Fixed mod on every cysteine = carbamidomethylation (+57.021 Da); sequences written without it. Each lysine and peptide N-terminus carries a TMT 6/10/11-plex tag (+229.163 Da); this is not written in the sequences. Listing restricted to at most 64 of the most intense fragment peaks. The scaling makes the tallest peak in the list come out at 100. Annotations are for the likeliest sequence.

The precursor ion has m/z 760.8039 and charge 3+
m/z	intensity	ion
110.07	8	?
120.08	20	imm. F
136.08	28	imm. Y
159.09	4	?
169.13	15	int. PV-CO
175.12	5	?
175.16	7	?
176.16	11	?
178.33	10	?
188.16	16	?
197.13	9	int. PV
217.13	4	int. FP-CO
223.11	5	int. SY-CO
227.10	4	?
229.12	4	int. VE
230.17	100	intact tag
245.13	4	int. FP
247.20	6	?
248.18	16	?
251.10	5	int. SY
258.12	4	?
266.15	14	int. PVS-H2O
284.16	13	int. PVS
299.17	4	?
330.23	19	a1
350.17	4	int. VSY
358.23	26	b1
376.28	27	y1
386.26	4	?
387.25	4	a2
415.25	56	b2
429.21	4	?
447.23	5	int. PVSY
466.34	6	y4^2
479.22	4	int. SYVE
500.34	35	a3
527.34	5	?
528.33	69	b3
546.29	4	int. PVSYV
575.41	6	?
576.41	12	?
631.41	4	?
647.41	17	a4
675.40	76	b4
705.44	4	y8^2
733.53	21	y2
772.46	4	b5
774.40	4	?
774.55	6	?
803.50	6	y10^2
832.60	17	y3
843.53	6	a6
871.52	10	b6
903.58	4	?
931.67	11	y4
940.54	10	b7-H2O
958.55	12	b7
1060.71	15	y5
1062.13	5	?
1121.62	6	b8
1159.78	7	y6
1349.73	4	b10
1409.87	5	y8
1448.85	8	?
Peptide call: QGIFPVSYVEVVKK (firm, 99%)
Mods: only the fixed ones
Monoisotopic mass: 2279.3862 Da
Intensity explained: 82%
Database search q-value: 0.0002
Precursor neutral mass: 2279.390 Da
Order not shown by the fragments: none

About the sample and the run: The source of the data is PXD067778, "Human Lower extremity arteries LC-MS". The sample was obtained from Homo sapiens. The sample: material: lower extremity artery. Enzyme: trypsin. Instrument: TripleTOF 5600 (fragmentation by HCD).